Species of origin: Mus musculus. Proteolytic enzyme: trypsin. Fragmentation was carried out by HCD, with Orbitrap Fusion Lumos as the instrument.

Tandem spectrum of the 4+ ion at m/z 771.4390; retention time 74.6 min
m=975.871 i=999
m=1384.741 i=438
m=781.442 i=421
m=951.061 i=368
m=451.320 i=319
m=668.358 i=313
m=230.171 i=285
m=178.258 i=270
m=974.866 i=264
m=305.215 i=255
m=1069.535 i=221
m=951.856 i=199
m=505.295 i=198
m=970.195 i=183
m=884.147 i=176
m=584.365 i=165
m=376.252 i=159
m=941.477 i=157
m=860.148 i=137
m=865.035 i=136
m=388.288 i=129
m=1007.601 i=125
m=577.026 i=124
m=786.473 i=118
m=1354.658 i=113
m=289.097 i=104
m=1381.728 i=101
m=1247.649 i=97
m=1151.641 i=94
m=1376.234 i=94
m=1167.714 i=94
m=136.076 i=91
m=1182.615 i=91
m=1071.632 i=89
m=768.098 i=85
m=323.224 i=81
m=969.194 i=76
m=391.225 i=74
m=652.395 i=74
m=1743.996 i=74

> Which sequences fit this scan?
[TMTpro]-AEYLC[Carbamidomethyl]QIGDK[TMTpro]EGALTAFRK[TMTpro], secure, 99%

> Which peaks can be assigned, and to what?
b4+ (781.442), y12++ (951.061), y1+ (451.320), b3+ (668.358), intact tag (305.215), b6+ (1069.535), b2+ (505.295), y8++ (584.365), b1+ (376.252), b5+ (941.477), y17+++ (860.148), y10++ (865.035), y13++ (1007.601), y10+++ (577.026), b9+ (1354.658), internal C[Carbamidomethyl]Q (289.097), y15++ (1151.641), y8+ (1167.714), Imm-Y (136.076), b7+ (1182.615), y14++ (1071.632), y15+++ (768.098)

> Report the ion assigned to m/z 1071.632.
Peak m/z 1071.632 -> y14++: the last 14 residues (QIGDKEGALTAFRK), charge 2+.

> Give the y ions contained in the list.
y1, y8, y10, y12, y13, y14, y15 and y17.

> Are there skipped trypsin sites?
The sequence shows 2: after K10 and R18.